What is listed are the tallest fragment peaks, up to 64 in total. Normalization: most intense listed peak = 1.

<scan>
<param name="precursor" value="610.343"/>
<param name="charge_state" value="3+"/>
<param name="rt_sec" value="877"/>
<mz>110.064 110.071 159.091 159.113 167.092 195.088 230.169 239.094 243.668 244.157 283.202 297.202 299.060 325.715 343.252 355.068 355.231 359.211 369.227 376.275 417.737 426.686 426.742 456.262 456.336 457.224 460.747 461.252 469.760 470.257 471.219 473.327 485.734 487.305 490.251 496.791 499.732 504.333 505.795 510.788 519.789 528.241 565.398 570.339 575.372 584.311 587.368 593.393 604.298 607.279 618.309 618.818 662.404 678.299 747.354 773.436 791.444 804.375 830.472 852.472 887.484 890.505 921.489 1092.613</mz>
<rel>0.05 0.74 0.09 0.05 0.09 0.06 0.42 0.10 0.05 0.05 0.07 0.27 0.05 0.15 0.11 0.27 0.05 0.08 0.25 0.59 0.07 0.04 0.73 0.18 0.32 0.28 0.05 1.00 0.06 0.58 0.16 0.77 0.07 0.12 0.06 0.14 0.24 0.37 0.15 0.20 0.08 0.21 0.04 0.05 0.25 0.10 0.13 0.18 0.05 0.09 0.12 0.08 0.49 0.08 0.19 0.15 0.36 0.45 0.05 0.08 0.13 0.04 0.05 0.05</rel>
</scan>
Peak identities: 376.28 (y1 +K[TMT6plex]), 504.33 (y2 +Q), 575.37 (y3 +A), 662.40 (y4 +S), 791.44 (y5 +E), 890.51 (y6 +V), 618.82 (y10²⁺), 343.25 (b1 +[TMT6plex]-I), 456.34 (b2 +I), 593.39 (b3 +H), 297.20 (b3²⁺), 325.72 (b4²⁺ +G), 369.23 (b5²⁺ +S), 852.47 (b6 +D), 426.74 (b6²⁺), 470.26 (b7²⁺ +S), 519.79 (b8²⁺ +V), 584.31 (b9²⁺ +E), 487.31 (y2-NH3), 244.16 (y2-NH3²⁺), 773.44 (y5-H2O), 417.74 (b6-H2O²⁺), 921.49 (b7-H2O), 461.25 (b7-H2O²⁺), 510.79 (b8-H2O²⁺), 565.40 (a3), 167.09 (internal-HG-CO), 195.09 (internal-HG), 110.07 (immonium H), 230.17 (intact tag)
Proposed sequence: [TMT6plex]-IIHGSDSVESAQK[TMT6plex]
Estimated confidence: 99%
Molecular formula: C73[13C]8H135N19[15N]2O26
Monoisotopic mass: 1828.0096 Da
Intensity explained: 63%
Bond coverage: 12 of 12
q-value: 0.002
Termini: one end was not made by the enzyme

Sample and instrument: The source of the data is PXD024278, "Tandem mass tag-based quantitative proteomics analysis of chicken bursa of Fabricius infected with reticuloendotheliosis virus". Sampled organism(s): Gallus gallus. Recorded for this sample: strain: specific-pathogen-free chicken; material: bursa of Fabricius; fraction: 8. Proteolysis: trypsin. Acquisition details: instrument Q Exactive Plus, fragmentation HCD.